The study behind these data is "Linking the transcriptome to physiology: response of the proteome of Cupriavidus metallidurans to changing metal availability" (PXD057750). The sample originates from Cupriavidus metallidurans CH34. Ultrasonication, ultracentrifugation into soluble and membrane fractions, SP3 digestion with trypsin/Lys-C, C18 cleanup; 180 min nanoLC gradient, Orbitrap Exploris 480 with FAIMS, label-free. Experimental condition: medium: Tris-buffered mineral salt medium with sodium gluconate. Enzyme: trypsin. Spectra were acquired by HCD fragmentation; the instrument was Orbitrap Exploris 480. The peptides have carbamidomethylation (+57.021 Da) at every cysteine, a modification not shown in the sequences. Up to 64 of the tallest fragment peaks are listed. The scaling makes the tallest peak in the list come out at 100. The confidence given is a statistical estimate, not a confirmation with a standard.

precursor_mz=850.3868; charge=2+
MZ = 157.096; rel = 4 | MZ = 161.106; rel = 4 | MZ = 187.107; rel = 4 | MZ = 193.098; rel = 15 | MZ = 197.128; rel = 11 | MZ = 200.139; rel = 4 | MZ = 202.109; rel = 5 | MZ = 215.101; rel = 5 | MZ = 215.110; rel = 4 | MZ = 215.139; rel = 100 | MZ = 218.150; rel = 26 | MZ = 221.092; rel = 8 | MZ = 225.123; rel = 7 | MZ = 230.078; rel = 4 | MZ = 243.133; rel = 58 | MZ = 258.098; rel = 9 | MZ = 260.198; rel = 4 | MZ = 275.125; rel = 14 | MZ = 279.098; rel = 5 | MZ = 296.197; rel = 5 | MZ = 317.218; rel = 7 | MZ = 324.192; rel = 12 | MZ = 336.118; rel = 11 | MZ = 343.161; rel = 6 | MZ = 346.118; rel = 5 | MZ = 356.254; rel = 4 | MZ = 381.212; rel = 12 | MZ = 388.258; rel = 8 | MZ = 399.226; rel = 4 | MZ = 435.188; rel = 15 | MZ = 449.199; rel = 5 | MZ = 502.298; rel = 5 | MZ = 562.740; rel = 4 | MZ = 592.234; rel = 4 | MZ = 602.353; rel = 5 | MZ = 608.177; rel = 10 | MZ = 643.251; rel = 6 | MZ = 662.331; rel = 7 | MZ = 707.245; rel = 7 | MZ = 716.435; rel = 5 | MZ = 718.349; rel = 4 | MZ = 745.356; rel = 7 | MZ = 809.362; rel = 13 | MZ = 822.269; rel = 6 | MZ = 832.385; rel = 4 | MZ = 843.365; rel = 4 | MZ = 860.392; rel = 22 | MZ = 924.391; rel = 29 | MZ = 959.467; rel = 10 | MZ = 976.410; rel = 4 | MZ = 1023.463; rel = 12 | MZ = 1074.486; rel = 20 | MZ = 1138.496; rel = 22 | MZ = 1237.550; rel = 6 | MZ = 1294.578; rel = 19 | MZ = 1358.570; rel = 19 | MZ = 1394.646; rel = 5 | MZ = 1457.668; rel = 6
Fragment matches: 157.096: int VG; 187.107: int DV-CO; 193.098: int GY-CO; 200.139: y2-H2O; 215.101: int DV; 215.139: a2; 218.150: y2; 221.092: int GY; 225.123: b2-H2O; 243.133: b2; 279.098: int YD; 317.218: y3; 324.192: b3-H2O; 336.118: int GYD; 346.118: int CNA; 381.212: b4-H2O; 388.258: y4; 399.226: b4; 435.188: int VGYD; 502.298: y5; 662.331: y6; 809.362: y7; 860.392: y8-CH4SO; 924.391: y8; 959.467: y9-CH4SO; 1023.463: y9; 1074.486: y10-CH4SO; 1138.496: y10; 1237.550: y11-CH4SO; 1294.578: y12-CH4SO; 1358.570: y12; 1457.668: y13
Candidate: EIVGYDVDM(ox)CNAVAK
Posterior probability: 99%
Calculated monoisotopic mass: 1698.7593 Da; Share of listed intensity explained: 77%; Backbone bonds with an ion: 12 of 14; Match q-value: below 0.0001; Source protein: Amino-acid-binding periplasmic abc transporter protein (Rmet_0690, Q1LQK0); Species: Cupriavidus metallidurans